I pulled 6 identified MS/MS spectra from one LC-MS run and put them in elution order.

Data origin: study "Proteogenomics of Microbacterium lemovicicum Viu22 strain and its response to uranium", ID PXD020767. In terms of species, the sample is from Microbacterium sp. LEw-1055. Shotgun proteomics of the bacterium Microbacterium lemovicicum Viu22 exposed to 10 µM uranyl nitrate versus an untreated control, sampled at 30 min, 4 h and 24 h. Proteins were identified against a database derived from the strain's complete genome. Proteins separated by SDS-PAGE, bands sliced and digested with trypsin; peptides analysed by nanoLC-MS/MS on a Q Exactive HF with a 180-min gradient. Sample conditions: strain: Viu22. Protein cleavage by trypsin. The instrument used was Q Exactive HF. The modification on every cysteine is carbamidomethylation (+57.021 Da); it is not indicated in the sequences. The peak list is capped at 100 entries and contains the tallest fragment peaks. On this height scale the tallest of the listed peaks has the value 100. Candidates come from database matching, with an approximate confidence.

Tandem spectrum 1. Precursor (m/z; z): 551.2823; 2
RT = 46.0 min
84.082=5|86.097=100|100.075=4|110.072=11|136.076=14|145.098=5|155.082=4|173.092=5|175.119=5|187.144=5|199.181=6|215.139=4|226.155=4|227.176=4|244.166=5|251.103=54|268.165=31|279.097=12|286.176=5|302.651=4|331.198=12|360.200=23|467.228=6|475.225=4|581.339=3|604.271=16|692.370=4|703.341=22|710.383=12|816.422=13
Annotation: Imm-K-NH3 = 84.082 | Imm-L/I = 86.097 | Imm-H = 110.072 | Imm-Y = 136.076 | y2-H2O = 226.155 | y2 = 244.166 | a2 = 251.103 | b2 = 279.097 | y3 = 331.198 | int ELHS = 467.228 | y5 = 581.339 | y6-H2O = 692.370 | y6 = 710.383
Top hit: DYIELHSPK
Posterior probability: 90%
Other contenders: DYIEIHSPK (10%)
Leucine and isoleucine cannot be told apart here.
Error: -0.2 ppm
Explained intensity: 60%
Residues the ladder does not order: D1-Y2, L5-H6, P8-K9
Probably co-isolated: ATLLVEDGQR (2+, m/z 551.30): b2 = 173.092 | y1 = 175.119 | b3 = 286.176 | y3 = 360.200 | y4 = 475.225 | y5 = 604.271 | y6 = 703.341 | y7 = 816.422

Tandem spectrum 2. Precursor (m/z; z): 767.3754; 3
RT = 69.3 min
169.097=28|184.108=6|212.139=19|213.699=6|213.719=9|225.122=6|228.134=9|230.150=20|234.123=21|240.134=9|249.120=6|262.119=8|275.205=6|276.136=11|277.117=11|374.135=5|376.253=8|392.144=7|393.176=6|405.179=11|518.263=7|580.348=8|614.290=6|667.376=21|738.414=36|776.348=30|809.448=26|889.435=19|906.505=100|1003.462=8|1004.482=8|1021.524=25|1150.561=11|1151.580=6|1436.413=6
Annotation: int PA = 169.097 | b2-CH4SO = 212.139 | int LN = 228.134 | int TK = 230.150 | int NF-CO = 234.123 | int PAA = 240.134 | int NF = 262.119 | y2 = 275.205 | b2 = 276.136 | int FE = 277.117 | int FED-H2O = 374.135 | y3 = 376.253 | int FED = 392.144 | int SGFT = 393.176 | b3 = 405.179 | b4 = 518.263 | y5 = 580.348 | y6 = 667.376 | y7 = 738.414 | b6 = 776.348 | y8 = 809.448 | b7 = 889.435 | y9 = 906.505 | b8 = 1003.462 | y18-NH3(2+) = 1004.482 | y10 = 1021.524 | b9 = 1150.561
Top hit: M[Oxidation]KELEELNFEDPAASGFTKK
Posterior probability: 99%
Error: +0.1 ppm
Explained intensity: 90%
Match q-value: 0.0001
Residues the ladder does not order: M1-K2, G16-F17

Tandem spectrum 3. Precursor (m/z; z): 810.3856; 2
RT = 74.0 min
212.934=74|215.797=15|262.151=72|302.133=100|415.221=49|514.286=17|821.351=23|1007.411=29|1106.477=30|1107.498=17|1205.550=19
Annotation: y2 = 262.151 | b3 = 302.133 | b4 = 415.221 | b5 = 514.286 | y7 = 821.351 | y9 = 1007.411 | y10 = 1106.477 | y11 = 1205.550
Top hit: SDVIVVADSGNWDSR
Posterior probability: 90%
Error: -1.3 ppm
Explained intensity: 76%
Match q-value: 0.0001
Residues the ladder does not order: S1-V3, A7-D8, S9-D13, S14-R15

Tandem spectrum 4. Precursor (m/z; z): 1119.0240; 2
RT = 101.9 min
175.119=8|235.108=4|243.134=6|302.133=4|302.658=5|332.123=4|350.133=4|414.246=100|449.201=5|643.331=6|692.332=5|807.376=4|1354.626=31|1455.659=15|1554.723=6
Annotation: y1 = 175.119 | int SF = 235.108 | int DSF-H2O = 332.123 | int DSF = 350.133 | y4 = 414.246 | b4 = 449.201 | y6 = 692.332 | y7 = 807.376 | y12 = 1354.626 | y13 = 1455.659 | y14 = 1554.723
Top hit: LGYDSFVTPSTVYDYDPAAR
Posterior probability: 90%
Error: +0.5 ppm
Explained intensity: 90%
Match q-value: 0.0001
Residues the ladder does not order: L1-D4, S5-F6, P9-Y13, Y15-D16, P17-A19

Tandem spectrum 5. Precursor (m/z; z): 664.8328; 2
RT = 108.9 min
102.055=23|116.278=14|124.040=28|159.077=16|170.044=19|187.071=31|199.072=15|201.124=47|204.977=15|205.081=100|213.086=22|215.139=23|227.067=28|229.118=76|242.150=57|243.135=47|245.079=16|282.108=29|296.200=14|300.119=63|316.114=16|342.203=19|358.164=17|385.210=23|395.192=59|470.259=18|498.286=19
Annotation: Imm-E = 102.055 | y2-H2O = 187.071 | a2 = 201.124 | y2 = 205.081 | b2 = 229.118 | int PDS-H2O = 282.108 | int PDS = 300.119 | y3-H2O = 316.114 | b3 = 342.203 | int LED = 358.164 | b4 = 470.259
Top hit: IDIQPDSILEDA
Posterior probability: 90%
Error: +0.2 ppm
Explained intensity: 52%
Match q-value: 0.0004
Residues the ladder does not order: I1-D2, P5-E10, D11-A12

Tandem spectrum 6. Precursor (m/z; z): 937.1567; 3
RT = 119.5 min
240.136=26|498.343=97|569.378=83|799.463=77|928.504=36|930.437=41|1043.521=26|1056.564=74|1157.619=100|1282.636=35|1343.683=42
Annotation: int PAA = 240.136 | y4 = 498.343 | y5 = 569.378 | y7 = 799.463 | y8 = 928.504 | b8 = 930.437 | b9 = 1043.521 | y9 = 1056.564 | y10 = 1157.619 | b12 = 1282.636 | y11 = 1343.683
Top hit: GEVFRPEDLPAAIAWTQETEAPLLR
Posterior probability: 90%
Error: +1.3 ppm
Explained intensity: 100%
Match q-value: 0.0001
Residues the ladder does not order: G1-D8, P10-A12, I13-A14, T19-E20, P22-R25